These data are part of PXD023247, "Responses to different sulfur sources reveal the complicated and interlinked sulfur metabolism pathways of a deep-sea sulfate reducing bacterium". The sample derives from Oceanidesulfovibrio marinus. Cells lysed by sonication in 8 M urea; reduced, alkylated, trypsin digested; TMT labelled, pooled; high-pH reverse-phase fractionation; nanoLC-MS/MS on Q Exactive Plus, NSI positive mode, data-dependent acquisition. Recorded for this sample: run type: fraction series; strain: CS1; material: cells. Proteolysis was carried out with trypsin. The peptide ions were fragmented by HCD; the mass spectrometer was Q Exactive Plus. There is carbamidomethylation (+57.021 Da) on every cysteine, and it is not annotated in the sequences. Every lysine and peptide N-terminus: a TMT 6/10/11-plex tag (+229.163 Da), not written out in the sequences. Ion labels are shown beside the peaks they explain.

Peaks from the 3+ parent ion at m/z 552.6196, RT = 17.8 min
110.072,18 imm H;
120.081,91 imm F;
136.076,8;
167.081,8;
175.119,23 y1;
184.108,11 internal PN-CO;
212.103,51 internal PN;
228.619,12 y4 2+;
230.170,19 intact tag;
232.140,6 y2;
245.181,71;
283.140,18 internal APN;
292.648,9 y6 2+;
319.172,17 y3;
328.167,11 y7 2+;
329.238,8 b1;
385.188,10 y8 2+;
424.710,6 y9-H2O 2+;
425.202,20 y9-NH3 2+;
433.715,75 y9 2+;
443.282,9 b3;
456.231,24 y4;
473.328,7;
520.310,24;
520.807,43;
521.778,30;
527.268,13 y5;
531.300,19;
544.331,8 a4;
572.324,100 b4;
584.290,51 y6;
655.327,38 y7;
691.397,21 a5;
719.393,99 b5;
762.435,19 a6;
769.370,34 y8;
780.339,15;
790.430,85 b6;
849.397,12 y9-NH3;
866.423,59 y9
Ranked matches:
- VGGEFAPNAGAHSGR (0.99)
Chemical formula: C68[13C]4H111N22[15N]O22
Monoisotopic mass: 1654.8379 Da
Matched intensity: 81%
Bond coverage: 13 of 14
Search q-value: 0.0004
Source protein: Dissimilatory-type sulfite reductase subunit alpha (dsrA, A0A6P1ZMT0)
Observed mass: 1654.837 Da